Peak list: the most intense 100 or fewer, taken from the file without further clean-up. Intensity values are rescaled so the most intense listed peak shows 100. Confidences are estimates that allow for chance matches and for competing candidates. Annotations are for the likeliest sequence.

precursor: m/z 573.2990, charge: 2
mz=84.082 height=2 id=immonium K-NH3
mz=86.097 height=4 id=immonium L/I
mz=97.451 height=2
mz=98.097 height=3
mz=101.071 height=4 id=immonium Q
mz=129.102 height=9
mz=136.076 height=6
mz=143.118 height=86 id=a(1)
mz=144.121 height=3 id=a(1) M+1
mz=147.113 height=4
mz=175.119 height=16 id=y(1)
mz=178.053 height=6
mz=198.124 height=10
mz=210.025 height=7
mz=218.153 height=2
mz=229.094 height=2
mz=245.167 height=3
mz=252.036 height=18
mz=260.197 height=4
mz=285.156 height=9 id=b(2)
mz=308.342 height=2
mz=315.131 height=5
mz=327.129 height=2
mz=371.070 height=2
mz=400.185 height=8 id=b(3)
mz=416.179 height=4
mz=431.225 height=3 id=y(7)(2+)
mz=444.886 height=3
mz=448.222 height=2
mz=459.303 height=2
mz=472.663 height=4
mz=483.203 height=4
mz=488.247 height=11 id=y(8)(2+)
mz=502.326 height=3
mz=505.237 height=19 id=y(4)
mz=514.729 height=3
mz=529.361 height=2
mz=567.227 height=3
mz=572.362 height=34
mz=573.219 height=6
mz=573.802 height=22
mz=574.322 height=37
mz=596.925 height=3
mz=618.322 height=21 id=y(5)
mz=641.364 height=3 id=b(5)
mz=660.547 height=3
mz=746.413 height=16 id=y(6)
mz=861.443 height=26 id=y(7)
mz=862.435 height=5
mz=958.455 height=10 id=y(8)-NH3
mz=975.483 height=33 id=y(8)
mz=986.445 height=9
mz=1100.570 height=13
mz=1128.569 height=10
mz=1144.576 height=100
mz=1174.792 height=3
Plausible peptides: {"[Carbamidomethyl]-INDKLSQDR": 0.85}
Elemental formula: C46H80N16O18
Theoretical neutral mass: 1144.5837 Da
Mass error: -0.2 ppm
Cleavages seen: 6 of 8
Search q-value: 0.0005
Residues the ladder does not order: S6-D8

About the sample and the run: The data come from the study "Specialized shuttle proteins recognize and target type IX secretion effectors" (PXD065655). Sample origin: Flavobacterium johnsoniae. Sample details: strain: CJ1827 (streptomycin-resistant derivative of ATCC 17061); material: cell lysate; medium: Casitone Yeast Extract (CYE); extract: anti-GFP co-immunoprecipitation after DSSO cross-linking. Digestion: trypsin. MS used: Q Exactive Plus. The software merged each recognised isotope cluster into one peak at charge 1.